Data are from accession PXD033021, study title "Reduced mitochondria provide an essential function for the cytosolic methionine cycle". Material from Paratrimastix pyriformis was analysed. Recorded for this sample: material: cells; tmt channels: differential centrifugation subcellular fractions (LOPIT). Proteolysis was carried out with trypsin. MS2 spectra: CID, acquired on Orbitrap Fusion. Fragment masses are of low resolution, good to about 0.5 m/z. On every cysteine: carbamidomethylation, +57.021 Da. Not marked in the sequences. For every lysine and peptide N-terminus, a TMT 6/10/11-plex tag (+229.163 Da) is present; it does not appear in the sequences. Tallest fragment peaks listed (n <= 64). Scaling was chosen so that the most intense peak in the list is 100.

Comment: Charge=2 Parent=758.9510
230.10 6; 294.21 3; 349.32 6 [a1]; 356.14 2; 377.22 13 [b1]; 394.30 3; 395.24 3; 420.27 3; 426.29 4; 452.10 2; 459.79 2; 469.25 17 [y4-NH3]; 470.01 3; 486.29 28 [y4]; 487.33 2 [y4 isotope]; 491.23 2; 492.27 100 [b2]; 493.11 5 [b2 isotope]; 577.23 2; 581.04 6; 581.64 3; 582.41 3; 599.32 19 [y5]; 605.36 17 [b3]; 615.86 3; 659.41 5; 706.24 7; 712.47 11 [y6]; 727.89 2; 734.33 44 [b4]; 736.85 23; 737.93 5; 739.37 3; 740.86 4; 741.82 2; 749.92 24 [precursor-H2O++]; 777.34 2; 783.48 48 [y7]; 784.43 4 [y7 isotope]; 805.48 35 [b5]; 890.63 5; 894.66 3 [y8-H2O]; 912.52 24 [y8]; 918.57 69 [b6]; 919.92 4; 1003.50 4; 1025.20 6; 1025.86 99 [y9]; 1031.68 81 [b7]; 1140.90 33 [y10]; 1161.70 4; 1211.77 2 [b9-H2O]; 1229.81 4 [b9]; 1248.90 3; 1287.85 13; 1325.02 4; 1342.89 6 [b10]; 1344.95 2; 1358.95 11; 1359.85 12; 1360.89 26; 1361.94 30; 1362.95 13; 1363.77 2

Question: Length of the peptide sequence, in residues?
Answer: Length: 11 residues.

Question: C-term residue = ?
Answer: Residue: arginine (R).

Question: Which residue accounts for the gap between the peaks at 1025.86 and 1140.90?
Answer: The gap amounts to 115.04; the matching residue is aspartate (D) at residue mass 115.03.

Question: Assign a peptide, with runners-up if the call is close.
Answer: FDLEALLPTLR
Chance of being right: 0.99

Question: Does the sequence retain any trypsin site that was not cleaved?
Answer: None were missed.

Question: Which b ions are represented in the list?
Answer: b1, b2, b3, b4, b5, b6, b7, b9 and b10.